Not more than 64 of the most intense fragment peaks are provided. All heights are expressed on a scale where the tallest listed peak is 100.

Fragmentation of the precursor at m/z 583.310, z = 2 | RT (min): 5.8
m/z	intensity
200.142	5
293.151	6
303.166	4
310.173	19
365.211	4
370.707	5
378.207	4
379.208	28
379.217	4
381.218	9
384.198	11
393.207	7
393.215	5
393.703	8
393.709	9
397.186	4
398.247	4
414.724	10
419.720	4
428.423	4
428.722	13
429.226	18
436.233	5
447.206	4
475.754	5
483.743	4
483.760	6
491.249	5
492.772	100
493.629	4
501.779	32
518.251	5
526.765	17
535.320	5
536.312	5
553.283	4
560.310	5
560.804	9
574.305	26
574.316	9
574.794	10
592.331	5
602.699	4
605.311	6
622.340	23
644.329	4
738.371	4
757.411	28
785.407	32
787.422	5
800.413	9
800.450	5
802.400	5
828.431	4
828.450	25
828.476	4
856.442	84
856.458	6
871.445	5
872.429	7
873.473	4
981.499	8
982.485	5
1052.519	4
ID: IAGRHSYAKY
Match confidence: secure, 99%
Modifications: none
Intensity explained: 63%
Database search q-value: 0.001
From protein: Mast cell carboxypeptidase A (Cpa3, P15089)
Protein positions: 110-119
Protein's organism: Mus musculus
Precursor neutral mass: 1164.605 Da
Residues the ladder does not order: G3-R4
Fragment matches: {"y2-NH3": 293.15, "b6-NH3++": 303.17, "y2": 310.17, "y3": 381.22, "b7-H2O++": 384.20, "b7++": 393.21, "b4": 398.25, "b8-H2O++": 419.72, "b8++": 428.72, "b9-H2O++": 483.76, "y8++": 491.25, "b9++": 492.77, "y9-NH3++": 518.25, "y9++": 526.77, "b5": 535.32, "parent-H2O++": 574.31, "parent-NH3++": 574.79, "b6-NH3": 605.31, "b6": 622.34, "a7": 757.41, "b7": 785.41, "a8": 828.45, "b8": 856.44, "y8": 981.50, "y9": 1052.52}

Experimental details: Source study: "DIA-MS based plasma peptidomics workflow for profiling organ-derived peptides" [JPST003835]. The sample under study is from Mus musculus. Recorded for this sample: material: muscle; extract: endogenous peptide extract. The experiment did not involve protease digestion of the sample. Analysis was carried out on timsTOF HT.